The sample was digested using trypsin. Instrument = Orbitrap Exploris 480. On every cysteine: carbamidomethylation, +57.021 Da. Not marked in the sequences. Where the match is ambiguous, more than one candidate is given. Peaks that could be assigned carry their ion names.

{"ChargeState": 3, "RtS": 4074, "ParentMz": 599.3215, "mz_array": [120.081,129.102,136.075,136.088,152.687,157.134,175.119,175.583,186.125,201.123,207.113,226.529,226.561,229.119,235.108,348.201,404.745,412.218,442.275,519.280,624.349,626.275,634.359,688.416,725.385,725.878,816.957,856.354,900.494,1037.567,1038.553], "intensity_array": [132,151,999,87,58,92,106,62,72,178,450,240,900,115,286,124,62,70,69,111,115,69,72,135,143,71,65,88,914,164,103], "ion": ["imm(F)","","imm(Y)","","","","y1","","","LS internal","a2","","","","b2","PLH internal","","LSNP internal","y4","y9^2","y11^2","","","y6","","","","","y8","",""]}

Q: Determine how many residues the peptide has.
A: It has 16 residues.

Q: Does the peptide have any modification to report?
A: No.

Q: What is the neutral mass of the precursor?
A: 1794.943 Da, i.e. (m/z − 1.00728) × 3.

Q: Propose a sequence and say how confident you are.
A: YALSNPLHPDVFPAVR (confidence 99%)

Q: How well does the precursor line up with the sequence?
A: The computed m/z is 599.3212; the error is therefore +0.5 ppm.

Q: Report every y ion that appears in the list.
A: y1, y4, y6, y8, y9 and y11.

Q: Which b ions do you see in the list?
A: b2.